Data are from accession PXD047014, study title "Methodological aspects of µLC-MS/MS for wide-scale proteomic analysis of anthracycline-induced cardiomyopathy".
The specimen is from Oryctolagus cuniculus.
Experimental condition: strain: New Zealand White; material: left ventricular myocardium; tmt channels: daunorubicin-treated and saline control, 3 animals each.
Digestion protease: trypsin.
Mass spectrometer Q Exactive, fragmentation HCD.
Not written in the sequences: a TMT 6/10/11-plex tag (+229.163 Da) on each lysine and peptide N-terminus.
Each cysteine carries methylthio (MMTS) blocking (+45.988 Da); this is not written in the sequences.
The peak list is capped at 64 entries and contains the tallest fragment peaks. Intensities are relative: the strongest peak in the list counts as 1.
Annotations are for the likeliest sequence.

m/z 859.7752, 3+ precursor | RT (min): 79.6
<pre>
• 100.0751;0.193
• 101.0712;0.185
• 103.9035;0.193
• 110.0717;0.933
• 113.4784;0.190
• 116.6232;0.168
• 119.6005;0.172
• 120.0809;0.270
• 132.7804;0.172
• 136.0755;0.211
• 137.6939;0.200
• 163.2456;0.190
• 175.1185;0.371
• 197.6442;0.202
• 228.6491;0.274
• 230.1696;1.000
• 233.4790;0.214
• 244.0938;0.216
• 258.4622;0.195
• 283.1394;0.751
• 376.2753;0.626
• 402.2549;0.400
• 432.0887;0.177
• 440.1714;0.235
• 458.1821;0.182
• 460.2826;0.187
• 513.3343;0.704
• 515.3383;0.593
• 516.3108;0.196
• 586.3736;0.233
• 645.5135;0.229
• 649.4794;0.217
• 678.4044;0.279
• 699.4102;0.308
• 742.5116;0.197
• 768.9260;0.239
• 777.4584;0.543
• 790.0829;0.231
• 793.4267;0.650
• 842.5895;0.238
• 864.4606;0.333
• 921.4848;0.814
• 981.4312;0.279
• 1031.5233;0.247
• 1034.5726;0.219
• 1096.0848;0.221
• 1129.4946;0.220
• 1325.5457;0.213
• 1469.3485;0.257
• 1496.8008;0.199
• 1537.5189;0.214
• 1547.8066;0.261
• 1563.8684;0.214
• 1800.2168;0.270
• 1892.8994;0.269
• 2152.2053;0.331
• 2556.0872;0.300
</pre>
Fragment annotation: [(376.2753, "y_1 +K"), (513.3343, "y_2 +H"), (699.4102, "y_3 +W"), (402.2549, "b_2 +TA"), (515.3383, "b_3 +I"), (678.4044, "b_4 +Y"), (793.4267, "b_5 +D"), (864.4606, "b_6 +A"), (921.4848, "b_7 +G"), (1034.5726, "b_8 +I"), (244.0938, "internal DAG"), (283.1394, "internal PGQ"), (101.0712, "Q immonium"), (110.0717, "H immonium"), (136.0755, "Y immonium"), (230.1696, "intact tag")]
Possible peptides:
#1 TAIYDAGIPGQLCDGQWHK: confident, 99%
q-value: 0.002 | From protein: Laminin subunit alpha-2 (LAMA2, G1SX80) | Residues: 3013-3031 | Observed mass: 2576.304 Da | Specificity: one end was not made by the enzyme